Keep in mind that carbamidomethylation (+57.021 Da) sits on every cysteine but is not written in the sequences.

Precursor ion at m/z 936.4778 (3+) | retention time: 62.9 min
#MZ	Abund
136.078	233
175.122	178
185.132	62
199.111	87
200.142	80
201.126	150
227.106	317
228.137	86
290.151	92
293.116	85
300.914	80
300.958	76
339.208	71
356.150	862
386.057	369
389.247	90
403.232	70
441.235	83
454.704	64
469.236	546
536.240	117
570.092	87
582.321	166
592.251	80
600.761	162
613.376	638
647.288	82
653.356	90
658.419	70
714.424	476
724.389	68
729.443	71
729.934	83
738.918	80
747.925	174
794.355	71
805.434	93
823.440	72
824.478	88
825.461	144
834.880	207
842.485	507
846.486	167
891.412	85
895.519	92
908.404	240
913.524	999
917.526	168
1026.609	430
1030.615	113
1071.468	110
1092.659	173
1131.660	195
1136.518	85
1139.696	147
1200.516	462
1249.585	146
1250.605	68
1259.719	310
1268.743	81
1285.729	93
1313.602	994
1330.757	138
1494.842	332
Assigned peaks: imm(Y) 136.078, y1+ 175.122, int. IA 185.132, int. TP 199.111, int. PE 227.106, y2+ 290.151, int. YE 293.116, int. PEE 356.150, y3+ 403.232, b7++ 454.704, int. ELPE 469.236, b8++ 536.240, int. PEELI 582.321, b9-NH3++ 592.251, b9++ 600.761, y5+ 613.376, b5+ 647.288, int. PEELIA 653.356, y6+ 714.424, y13-H2O++ 738.918, y13++ 747.925, b6+ 794.355, y7-H2O+ 824.478, y7-NH3+ 825.461, b13++ 834.880, y7+ 842.485, b14++ 891.412, y8-H2O+ 895.519, b7+ 908.404, y8+ 913.524, y9+ 1026.609, b8+ 1071.468, b9-CH4SO+ 1136.518, y10+ 1139.696, b9+ 1200.516, y11+ 1268.743, b10+ 1313.602, y13+ 1494.842
Proposed peptide: M(+15.99)RVEDFNYELPEELIAQTPLLDR (fairly confident, 90%)
PTMs: oxidation on M1
Precursor mass error: +9.5 ppm
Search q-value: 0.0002
From protein: S-adenosylmethionine:tRNA ribosyltransferase-isomerase (queA, A0A1D2KIQ1)
Measured neutral mass: 2806.412 Da
Order not shown by the fragments: M1-D5, P11-E12, P19-L20
Probable second peptide in the scan: SLVDQAGATLAGMGIVIEK/2 at m/z 937.02, with b2+ 201.126, y3+ 389.247, y6+ 658.419, y8+ 846.486, y9+ 917.526, y10+ 1030.615, y11+ 1131.660, y13+ 1259.719, y14+ 1330.757

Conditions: Recorded for this sample: material: bacterial cells; medium: meat simulation medium; time: exponential growth phase. The protease here was trypsin. Instrument: Q Exactive HF-X, HCD.